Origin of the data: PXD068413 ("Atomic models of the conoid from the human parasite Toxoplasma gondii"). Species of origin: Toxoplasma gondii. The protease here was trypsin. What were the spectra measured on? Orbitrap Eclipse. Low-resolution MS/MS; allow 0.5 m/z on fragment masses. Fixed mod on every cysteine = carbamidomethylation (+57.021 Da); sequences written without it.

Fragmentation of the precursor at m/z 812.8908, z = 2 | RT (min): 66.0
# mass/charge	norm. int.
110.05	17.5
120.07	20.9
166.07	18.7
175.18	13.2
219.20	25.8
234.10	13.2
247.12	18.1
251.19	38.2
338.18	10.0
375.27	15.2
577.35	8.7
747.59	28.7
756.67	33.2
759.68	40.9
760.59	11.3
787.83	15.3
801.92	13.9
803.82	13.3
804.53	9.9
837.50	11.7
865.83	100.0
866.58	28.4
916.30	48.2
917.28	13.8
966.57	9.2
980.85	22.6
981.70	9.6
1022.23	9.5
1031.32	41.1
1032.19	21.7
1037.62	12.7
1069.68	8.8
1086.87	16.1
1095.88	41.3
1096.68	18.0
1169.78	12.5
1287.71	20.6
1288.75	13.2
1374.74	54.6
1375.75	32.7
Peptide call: IHSSYAEWLEAYR
Estimated confidence: secure, 99%
Chemical formula: C75H105N19O22
Error: -0.7 ppm
Cleavages seen: 6 of 12
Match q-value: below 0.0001
Source protein: Uncharacterized protein (TGME49_275650, S8GTL7)
Location: 351-363
Taxon: Toxoplasma gondii
Measured neutral mass: 1623.767 Da
Residues whose order the peaks leave open: S3-Y5, W8-Y12
Annotation: H immonium (110.05), y1 (175.18), b2 (251.19), y2 or b3 (338.18), y12-H2O²⁺ (747.59), y12²⁺ (756.67), precursor-H2O²⁺ (803.82), y6 (837.50), y7 (966.57), y8 (1037.62), b9-H2O (1069.68), y10 or b11 (1287.71), y11 (1374.74), y11 isotope (1375.75)